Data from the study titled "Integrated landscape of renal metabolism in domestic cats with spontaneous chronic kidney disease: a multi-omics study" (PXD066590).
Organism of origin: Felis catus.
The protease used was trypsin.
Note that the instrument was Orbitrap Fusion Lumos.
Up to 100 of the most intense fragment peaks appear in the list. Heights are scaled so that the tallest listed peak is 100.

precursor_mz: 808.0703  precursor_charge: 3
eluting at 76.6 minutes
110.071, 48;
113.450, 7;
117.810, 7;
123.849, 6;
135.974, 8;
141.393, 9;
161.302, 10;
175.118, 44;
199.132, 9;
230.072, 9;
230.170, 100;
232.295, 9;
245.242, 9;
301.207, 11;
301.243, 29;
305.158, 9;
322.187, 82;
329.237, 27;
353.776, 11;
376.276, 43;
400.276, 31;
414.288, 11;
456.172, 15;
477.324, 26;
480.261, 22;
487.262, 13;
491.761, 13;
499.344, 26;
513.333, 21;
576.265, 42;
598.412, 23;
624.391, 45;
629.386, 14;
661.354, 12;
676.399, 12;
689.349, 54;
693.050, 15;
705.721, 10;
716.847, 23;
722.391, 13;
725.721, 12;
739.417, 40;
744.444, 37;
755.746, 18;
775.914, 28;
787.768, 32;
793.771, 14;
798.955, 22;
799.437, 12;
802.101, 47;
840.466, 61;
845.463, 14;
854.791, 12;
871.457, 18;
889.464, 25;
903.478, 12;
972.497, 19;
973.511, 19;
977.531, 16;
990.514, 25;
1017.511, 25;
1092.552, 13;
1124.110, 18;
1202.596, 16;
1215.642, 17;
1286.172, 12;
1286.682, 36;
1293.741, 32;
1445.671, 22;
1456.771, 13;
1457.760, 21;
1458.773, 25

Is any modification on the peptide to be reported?
Yes, it carries a TMT 6/10/11-plex tag on the N-terminus, carbamidomethylation on C2 and a TMT 6/10/11-plex tag on K17.

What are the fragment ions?
376.276 y1 +K[+229.1629], 477.324 y2 +T, 624.391 y3 +F, 739.417 y4 +D, 840.466 y5 +T, 977.531 y6 +H, 1092.552 y7 +D, 716.847 y10^2 +PDQ, 576.265 b3 +[+229.1629]-GC[+57.0215]E, 689.349 b4 +I, 889.464 b6 +IS, 990.514 b7 +T, 1202.596 b9 +PD, 1445.671 b11 +QD, 722.391 y4-17, 480.261 y6-18^2, 871.457 b6-18, 972.497 b7-18, 661.354 a4, 456.172 int PDQD, 110.071 immonium H, 230.170 tag ion

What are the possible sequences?
1) [+229.1629]-GC[+57.0215]EIISTPDQDHTDFTK[+229.1629] (0.99)